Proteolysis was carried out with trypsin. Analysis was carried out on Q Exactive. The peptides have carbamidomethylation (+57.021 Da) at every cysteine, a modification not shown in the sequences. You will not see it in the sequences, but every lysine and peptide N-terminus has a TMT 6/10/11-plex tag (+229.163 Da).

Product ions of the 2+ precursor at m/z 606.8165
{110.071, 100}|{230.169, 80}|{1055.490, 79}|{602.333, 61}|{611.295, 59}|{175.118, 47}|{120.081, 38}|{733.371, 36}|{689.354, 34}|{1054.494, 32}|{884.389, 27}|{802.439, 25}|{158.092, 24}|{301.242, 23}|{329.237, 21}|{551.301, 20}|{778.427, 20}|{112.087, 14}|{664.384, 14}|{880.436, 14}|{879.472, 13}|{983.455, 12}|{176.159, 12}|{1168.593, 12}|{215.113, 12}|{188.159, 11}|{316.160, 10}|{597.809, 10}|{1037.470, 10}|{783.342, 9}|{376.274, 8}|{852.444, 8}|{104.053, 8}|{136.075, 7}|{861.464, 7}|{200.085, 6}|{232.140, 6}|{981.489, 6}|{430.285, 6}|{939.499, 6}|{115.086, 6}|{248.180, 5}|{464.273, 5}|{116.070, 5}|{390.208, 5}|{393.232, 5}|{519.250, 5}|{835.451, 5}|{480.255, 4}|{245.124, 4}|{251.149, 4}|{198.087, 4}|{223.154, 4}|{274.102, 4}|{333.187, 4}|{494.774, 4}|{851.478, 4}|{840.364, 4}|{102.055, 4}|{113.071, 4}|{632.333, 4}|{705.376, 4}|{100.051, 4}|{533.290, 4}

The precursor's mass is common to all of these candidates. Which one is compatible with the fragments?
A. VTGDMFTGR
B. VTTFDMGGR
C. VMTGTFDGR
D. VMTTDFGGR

The answer is A, VTGDMFTGR. Series b and y, matched ions: 13 for A, 7 for B, 5 for C and 5 for D.

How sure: high
Peak assignments:
- imm M, 104.05
- imm R-NH3, 112.09
- imm F, 120.08
- y1-NH3, 158.09
- y1, 175.12
- y2-NH3, 215.11
- intact tag, 230.17
- y2, 232.14
- internal TGD, 274.10
- a1, 301.24
- y3-NH3, 316.16
- b1, 329.24
- y3, 333.19
- b2, 430.29
- y4, 480.26
- p-H2O²⁺, 597.81
- b4, 602.33
- y5, 611.30
- a5, 705.38
- b5, 733.37
- y7, 783.34
- a6, 852.44
- b6, 880.44
- y8, 884.39
- b7, 981.49